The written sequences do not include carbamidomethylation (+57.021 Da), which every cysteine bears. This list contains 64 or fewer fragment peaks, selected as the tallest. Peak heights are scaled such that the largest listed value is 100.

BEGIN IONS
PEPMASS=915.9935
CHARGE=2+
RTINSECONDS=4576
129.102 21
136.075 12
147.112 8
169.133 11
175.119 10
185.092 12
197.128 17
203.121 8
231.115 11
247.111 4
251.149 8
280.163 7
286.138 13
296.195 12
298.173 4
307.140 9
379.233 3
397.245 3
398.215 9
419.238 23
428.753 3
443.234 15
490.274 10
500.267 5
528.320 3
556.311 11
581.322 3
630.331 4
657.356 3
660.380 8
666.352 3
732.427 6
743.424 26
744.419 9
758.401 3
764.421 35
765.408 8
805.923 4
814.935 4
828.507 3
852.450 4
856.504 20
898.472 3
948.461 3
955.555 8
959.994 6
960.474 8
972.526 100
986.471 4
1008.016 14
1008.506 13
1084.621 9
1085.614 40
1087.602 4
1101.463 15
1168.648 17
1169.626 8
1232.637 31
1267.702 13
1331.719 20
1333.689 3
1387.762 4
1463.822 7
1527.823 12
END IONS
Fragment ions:
y10	972.526
y11	1085.614
y15++	764.421
y12	1232.637
y7-H2O	743.424
y3	419.238
y13	1331.719
y12-CH4SO	1168.648
internal PV	197.128
b3-H2O	286.138
y13-CH4SO	1267.702
y15	1527.823
b2-H2O	185.092
internal PVV	296.195
internal PVVM(ox)I	556.311
internal PV-CO	169.133
y4	490.274
y1	175.119
y7-NH3	744.419
y6	660.380
y15-CH4SO	1463.822
internal TPV-H2O	280.163
b5	500.267
internal VM(ox)	247.111
y16++	814.935
internal TPV	298.173
internal TPVV	397.245
y13++	666.352
b9-H2O	898.472
b6-H2O	581.322
y13-H2O++	657.356
Sequences that fit:
1. TTTPVVM(ox)IGPGTGIAPFR	0.99
PTMs: oxidation on M7
Chemical formula: C82H135N21O24S
Monoisotopic mass: 1829.9710 Da
Error: +0.8 ppm
Bonds covered: 10 of 17
Neutral mass: 1829.972 Da
Residues the ladder does not order: P4-V5, G9-T12, G13-I14, P16-F17

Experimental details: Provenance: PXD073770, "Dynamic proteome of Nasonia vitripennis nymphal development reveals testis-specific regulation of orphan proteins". The sample was prepared from Nasonia vitripennis. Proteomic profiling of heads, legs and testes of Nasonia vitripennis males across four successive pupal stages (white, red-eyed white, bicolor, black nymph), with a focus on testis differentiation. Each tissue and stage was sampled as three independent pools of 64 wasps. Peptides were produced with trypsin as the protease. Measurements were performed with Q Exactive HF as the instrument.